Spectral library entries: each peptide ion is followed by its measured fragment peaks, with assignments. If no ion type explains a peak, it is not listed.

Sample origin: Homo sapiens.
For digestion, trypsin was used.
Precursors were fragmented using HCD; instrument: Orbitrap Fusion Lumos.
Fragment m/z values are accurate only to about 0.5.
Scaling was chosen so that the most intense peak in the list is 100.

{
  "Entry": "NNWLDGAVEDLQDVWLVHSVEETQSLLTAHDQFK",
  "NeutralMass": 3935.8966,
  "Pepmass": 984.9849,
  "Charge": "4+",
  "peaks": [[159.03,57,"W immonium"],[212.11,28,"b2-17 or y3^2"],[229.06,81,"b2"],[398.19,23,"b3-17"],[415.16,100,"b3"],[416.11,26,"b3+i"],[745.32,25,"y6"],[846.39,38,"y7"],[959.44,35,"y8"],[960.46,20,"y8+i"],[1035.17,31,"y18^2"],[1072.58,22,"y9"],[1091.65,20,"y19^2"],[1159.55,27,"y10"],[1160.55,22,"y10+i"],[1184.87,56,"y20^2"],[1291.92,43,"y22^2"],[1355.81,44,"y23^2"],[1469.93,38,"y25^2"],[1584.27,22,"y27^2"]]
}
Match confidence: very strong, 99%

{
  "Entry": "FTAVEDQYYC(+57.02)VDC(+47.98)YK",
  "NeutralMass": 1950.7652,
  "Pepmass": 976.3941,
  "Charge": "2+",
  "peaks": [[221.12,15,"a2"],[231.15,57,"b2-18"],[249.11,18,"b2"],[292.15,10,"a3 or y2-18"],[302.18,76,"b3-18"],[310.19,100,"y2"],[320.17,18,"b3"],[391.17,23,"a4"],[401.21,9,"b4-18"],[461.19,34,"y3"],[576.17,29,"y4"],[581.24,15,"y8^2"],[675.21,19,"y5"],[791.26,9,"b7"],[817.29,10,"y6-18 or y12^2"],[835.27,21,"y6"],[954.38,14,"b8"],[998.28,13,"y7"]]
}
Match confidence: strong, 90%

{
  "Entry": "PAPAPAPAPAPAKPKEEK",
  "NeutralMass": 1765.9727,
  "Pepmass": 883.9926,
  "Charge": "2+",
  "peaks": [[169.38,42,"b2"],[266.49,28,"b3"],[309.58,18,"a4"],[337.51,78,"b4"],[434.49,6,"b5"],[477.63,8,"a6"],[505.58,27,"b6"],[548.25,13,"y10^2"],[630.70,25,"y5"],[632.26,39,"y12^2"],[673.64,11,"b8"],[716.29,68,"y14^2"],[800.44,100,"y16^2"],[835.57,8,"y17^2"],[926.59,19,"y8"],[927.57,7,"y8+i"],[1094.64,37,"y10"],[1095.62,20,"y10+i"],[1137.69,8,"b13"],[1165.67,6,"y11"],[1262.69,70,"y12"],[1263.63,42,"y12+i"],[1333.75,9,"y13"],[1334.79,6,"y13+i"],[1430.79,63,"y14"],[1431.76,53,"y14+i"]]
}
Match confidence: very strong, 99%